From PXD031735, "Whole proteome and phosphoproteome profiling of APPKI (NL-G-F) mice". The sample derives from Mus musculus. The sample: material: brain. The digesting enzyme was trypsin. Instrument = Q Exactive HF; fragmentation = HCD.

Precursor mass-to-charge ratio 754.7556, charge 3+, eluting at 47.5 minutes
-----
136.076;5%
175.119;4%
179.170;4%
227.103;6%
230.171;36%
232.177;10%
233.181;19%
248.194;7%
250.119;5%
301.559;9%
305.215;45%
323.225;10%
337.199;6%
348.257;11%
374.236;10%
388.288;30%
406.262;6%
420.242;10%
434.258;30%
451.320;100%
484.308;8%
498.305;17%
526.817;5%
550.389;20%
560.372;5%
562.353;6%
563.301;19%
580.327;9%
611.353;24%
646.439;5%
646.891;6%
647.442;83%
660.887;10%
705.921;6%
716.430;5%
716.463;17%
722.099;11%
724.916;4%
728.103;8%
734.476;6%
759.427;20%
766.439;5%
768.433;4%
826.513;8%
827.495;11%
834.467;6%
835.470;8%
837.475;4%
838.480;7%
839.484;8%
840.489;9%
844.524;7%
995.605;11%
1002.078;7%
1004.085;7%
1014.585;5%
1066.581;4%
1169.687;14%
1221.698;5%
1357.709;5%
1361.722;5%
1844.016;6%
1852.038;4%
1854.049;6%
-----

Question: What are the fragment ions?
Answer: 451.320 y1; 550.389 y2; 647.442 y3; 434.258 b1; 563.301 b2; 995.605 b3; 498.305 b3++; 1221.698 b5; 611.353 b5++; 660.887 b6++; 724.916 b7++; 716.463 y4-H3PO4; 844.524 y5-H3PO4; 1169.687 y8-H3PO4; 759.427 b8-H3PO4++; 406.262 a1; 722.099 p-H3PO4+++; 227.103 int. PE; 562.353 int. EK[TMTpro]; 305.215 whole tag

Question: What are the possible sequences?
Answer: [TMTpro]-EEK[TMTpro]PEVQS[Phospho]PVK[TMTpro]
Confidence in the match: secure, 99%
Alternatives: none

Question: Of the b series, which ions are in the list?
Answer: b1, b2, b3, b5, b6 and b7.